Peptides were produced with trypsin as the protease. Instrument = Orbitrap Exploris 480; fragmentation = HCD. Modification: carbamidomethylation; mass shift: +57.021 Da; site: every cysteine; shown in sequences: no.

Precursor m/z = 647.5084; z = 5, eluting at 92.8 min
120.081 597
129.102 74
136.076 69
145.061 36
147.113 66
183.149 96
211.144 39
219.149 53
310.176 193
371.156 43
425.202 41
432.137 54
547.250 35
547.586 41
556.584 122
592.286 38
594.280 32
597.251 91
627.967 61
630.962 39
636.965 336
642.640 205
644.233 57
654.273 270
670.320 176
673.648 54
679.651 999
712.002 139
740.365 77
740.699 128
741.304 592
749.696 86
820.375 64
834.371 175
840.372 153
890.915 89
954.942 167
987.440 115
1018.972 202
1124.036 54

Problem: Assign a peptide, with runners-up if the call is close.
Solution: FDEHDGPVRGICFHIQQPLFVSGGDDYK
Probability correct: 99%

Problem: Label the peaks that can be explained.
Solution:
b17+++	679.651
immonium F	120.081
y7+	741.304
b16+++	636.965
y6+	654.273
b17++	1018.972
y2+	310.176
b14++	834.371
b16++	954.942
y8+	840.372
b18+++	712.002
b14+++	556.584
y9+	987.440
int PL-CO	183.149
y5+	597.251
b15++	890.915
b19+++	749.696
y1-H2O+	129.102
immonium Y	136.076
y1+	147.113
b5+	644.233
b19++	1124.036
y7++	371.156
y3+	425.202
int PL	211.144
int SG	145.061
b15+++	594.280

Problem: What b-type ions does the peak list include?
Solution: b5, b14, b15, b16, b17, b18 and b19.

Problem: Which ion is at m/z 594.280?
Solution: At m/z 594.280 the ion is b15+++, which denotes the first 15 residues (FDEHDGPVRGICFHI), charge 3+.